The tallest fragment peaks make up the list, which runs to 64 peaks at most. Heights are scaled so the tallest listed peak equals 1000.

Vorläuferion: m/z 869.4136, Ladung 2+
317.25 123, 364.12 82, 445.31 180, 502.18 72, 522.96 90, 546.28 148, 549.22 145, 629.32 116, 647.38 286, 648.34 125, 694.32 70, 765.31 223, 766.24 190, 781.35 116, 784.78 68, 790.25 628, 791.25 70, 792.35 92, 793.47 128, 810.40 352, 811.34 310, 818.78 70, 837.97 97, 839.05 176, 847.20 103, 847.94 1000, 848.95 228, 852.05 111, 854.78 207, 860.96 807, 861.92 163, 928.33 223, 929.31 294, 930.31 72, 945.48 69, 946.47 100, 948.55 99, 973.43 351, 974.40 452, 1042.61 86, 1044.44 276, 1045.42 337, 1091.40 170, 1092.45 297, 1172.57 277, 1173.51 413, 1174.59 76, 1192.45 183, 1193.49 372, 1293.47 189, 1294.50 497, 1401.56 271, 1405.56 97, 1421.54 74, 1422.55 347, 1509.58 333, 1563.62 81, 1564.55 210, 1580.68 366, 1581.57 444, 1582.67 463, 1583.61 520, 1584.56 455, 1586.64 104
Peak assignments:
317.25: b_1
445.31: b_2
546.28: b_3
549.22: y_3-NH3
629.32: b_4-H2O
647.38: b_4
648.34: b_4 M+1
694.32: y_4
765.31: y_5
792.35: b_5-H2O
793.47: b_5-NH3
810.40: b_5
928.33: y_6
945.48: a_6
973.43: b_6
1044.44: b_7
1091.40: y_7
1172.57: b_8
1192.45: y_8
1293.47: y_9
1421.54: y_10
1563.62: b_10
ID: [TMT6plex]-SQTTYYAQC[Nethylmaleimide]YR
Match probability: 0.99
Modifications: a TMT 6/10/11-plex tag on the N-terminus and N-ethylmaleimide on C9
Calculated monoisotopic mass: 1736.8031 Da
Matched intensity: 26%
Bonds covered: 9 of 10
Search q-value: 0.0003
Protein match: Endophilin-B2 (Sh3glb2, Q8R3V5)
Organism: Mus musculus

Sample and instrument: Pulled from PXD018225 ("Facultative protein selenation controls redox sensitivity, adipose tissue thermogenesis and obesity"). Species sampled: Mus musculus. Proteins were subjected to digestion with trypsin. Mass spectrometer LTQ Orbitrap Velos, fragmentation CID. Fragment tolerance: 0.5 m/z.